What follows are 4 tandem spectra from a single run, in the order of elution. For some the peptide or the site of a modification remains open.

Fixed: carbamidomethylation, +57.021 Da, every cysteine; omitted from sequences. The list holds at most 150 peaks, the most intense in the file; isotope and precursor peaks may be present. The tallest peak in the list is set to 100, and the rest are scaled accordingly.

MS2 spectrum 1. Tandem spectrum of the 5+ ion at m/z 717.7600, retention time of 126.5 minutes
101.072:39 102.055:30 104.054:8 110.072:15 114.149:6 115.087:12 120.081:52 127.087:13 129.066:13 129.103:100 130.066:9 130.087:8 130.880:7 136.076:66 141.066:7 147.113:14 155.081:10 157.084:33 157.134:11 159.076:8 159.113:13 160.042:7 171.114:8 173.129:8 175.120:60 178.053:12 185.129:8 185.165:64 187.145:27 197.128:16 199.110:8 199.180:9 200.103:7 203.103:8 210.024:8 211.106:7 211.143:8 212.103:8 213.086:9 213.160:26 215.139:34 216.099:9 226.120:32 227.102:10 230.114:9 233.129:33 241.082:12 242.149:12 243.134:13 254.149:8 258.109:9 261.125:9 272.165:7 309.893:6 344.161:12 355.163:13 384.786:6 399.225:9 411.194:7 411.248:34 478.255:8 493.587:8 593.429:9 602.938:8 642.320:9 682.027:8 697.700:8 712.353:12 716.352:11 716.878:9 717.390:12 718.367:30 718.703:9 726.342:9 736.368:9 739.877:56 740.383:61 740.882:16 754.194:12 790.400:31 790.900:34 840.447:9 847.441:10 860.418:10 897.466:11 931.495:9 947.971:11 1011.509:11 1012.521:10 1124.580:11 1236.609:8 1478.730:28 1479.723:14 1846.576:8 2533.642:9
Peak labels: y1 +R = 175.120, y3 +HV = 411.248, y5 +WD = 712.353, y6 +K = 840.447, y7 +G = 897.466, y8 +N = 1011.509, y9 +I = 1124.580, y12 +PQE = 1478.730, y12²⁺ = 739.877, y12³⁺ = 493.587, y13²⁺ +T = 790.400, b2 +IV = 213.160, b8²⁺ = 478.255, y10-NH3 = 1236.609, a2 = 185.165, int. AGT-H2O = 212.103, int. AGT = 230.114, int. PQE = 355.163, imm(Q) = 101.072, imm(E) = 102.055, imm(M) = 104.054, imm(H) = 110.072, imm(Y) = 136.076, y12²⁺+i = 740.383, y12²⁺+2i = 740.882, y13²⁺+i = 790.900, y8+i = 1012.521, y12+i = 1479.723
Best candidate: IVQTYHVNMAGTNPYTTITPQEINGKWDHVR selected as M+1
Confidence in the match: medium, 70%
Lower-ranked matches: IVQTYHVNMAGTN[Deamidated]PYTTITPQEINGKWDHVR (very low, 15%); anything else (very low, 15%)

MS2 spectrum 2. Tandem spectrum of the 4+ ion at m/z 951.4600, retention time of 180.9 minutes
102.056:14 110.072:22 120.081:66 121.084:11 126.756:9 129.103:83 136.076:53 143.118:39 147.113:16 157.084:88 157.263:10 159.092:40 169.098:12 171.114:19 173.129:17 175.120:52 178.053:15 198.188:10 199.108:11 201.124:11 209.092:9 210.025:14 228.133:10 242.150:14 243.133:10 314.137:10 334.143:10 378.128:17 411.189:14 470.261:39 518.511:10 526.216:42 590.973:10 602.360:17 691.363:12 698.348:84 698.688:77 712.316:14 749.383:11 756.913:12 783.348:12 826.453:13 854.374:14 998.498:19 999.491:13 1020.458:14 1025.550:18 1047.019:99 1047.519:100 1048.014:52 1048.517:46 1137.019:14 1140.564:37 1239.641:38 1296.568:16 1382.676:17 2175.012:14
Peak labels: y1 +R = 175.120, y5 = 602.360, y7 +SH = 826.453, y9 +QA = 1025.550, y10 +D = 1140.564, y11 +V = 1239.641, y13²⁺ +AA = 691.363, y19²⁺ = 998.498, y20²⁺ +P = 1047.019, y20³⁺ = 698.348, int. VA-CO = 143.118, int. VA = 171.114, int. SL-CO = 173.129, int. PT = 199.108, int. SL = 201.124, int. NI = 228.133, int. VAA = 242.150, int. IE = 243.133, int. PTD = 314.137, int. FDD = 378.128, int. PPTD = 411.189, int. NIEL = 470.261, int. PPTDD = 526.216, imm(E) = 102.056, imm(H) = 110.072, imm(F) = 120.081, imm(Y) = 136.076, imm(F)+i = 121.084, y20³⁺+i = 698.688, y20²⁺+i = 1047.519, y20²⁺+2i = 1048.014, y20²⁺+3i = 1048.517
Best candidate: YKEENIELAFDDLEPPTDDSVAAVDQASHQSLVR selected as M+1
Confidence in the match: fairly high, 90%
Lower-ranked matches: nothing close

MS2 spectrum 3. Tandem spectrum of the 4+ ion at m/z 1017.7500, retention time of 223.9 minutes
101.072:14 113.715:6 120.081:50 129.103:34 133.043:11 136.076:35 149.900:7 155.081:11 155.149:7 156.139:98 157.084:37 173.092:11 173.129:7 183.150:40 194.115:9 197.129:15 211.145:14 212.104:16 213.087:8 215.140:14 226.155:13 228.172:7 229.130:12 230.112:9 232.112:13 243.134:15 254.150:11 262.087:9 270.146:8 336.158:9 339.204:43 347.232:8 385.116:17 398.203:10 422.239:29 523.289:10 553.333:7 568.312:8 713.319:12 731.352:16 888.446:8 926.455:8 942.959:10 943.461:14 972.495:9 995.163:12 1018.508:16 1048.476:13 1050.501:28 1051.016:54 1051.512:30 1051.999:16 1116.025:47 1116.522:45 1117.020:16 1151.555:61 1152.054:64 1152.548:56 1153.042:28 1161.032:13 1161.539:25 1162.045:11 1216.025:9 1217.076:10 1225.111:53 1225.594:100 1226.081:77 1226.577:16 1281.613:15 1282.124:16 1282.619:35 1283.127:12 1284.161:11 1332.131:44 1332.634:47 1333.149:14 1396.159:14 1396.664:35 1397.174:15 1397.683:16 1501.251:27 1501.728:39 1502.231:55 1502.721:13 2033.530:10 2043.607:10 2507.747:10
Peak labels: y16²⁺ = 942.959, y18²⁺ +SQ = 1050.501, y19²⁺ +M = 1116.025, y20²⁺ +A = 1151.555, y22²⁺ +LF = 1281.613, y23²⁺ +T = 1332.131, y23³⁺ = 888.446, y24²⁺ +Q = 1396.159, y26²⁺ +PL = 1501.251, b3 +AGT = 230.112, b7 = 731.352, y1-H2O = 129.103, b3-H2O = 212.104, b7-H2O = 713.319, b10-H2O = 1048.476, a2 = 101.072, int. ATP = 270.146, int. PLQ = 339.204, int. PLQTL = 553.333, imm(F) = 120.081, imm(C(cam)) = 133.043, imm(Y) = 136.076, y16²⁺+i = 943.461, y19²⁺+i = 1116.522, y19²⁺+2i = 1117.020, y20²⁺+i = 1152.054, y20²⁺+2i = 1152.548, y20²⁺+3i = 1153.042, y22²⁺+i = 1282.124, y22²⁺+2i = 1282.619, y22²⁺+3i = 1283.127, y23²⁺+i = 1332.634, y24²⁺+i = 1396.664, y24²⁺+2i = 1397.174, y24²⁺+3i = 1397.683
Best candidate: AGTCVLEYATPLQTLFAMSQYSQAGFSREDRLEQAK selected as M+1
Confidence in the match: fairly high, 85%
Lower-ranked matches: anything else (very low, 15%)

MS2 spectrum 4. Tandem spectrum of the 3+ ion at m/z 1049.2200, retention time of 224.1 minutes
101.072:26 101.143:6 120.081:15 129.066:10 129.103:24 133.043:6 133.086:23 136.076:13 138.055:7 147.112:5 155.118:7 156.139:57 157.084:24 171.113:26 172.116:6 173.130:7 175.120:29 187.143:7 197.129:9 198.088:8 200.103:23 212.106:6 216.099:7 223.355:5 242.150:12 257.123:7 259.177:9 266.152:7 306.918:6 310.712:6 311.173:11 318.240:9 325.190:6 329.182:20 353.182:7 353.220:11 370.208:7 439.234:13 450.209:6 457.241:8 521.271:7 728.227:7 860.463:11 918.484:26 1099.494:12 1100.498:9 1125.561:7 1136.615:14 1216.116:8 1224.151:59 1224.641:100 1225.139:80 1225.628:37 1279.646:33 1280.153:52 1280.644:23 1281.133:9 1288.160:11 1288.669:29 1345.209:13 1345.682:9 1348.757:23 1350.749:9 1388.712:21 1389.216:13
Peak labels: y1 +R = 175.120, y7 = 860.463, y9 +YL = 1136.615, y11 +LV = 1348.757, y15²⁺ = 918.484, y21²⁺ = 1224.151, y22²⁺ +Q = 1288.160, b2 +LG = 171.113, b3 +A = 242.150, b4 +Q = 370.208, b5 +S = 457.241, y22-NH3²⁺ = 1279.646, b4-NH3 = 353.182, b5-H2O = 439.234, int. GAQ = 257.123, int. QSI-H2O = 311.173, int. QSI = 329.182, imm(Q) = 101.072, imm(Y) = 136.076, b2+i = 172.116, y22-NH3²⁺+i = 1280.153, y22-NH3²⁺+2i = 1280.644, y22²⁺+i = 1288.669
Best candidate: LGAQSIQPTANLDRTDDLVYLNVMELVR selected as M+1
Confidence in the match: low, 50%
Lower-ranked matches: LGAQSIQPTAN[Deamidated]LDRTDDLVYLNVMELVR (very low, 30%); LGAQSIQ[Deamidated]PTANLDRTDDLVYLNVMELVR (very low, 10%)

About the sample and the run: The sample was obtained from Homo sapiens. PBMCs cultured untreated; cytoplasmic protein fraction isolated, digested and analysed by LC-MS/MS on a Q Exactive high-resolution mass spectrometer. The peptides come from proteins digested with trypsin. Frag. method: HCD.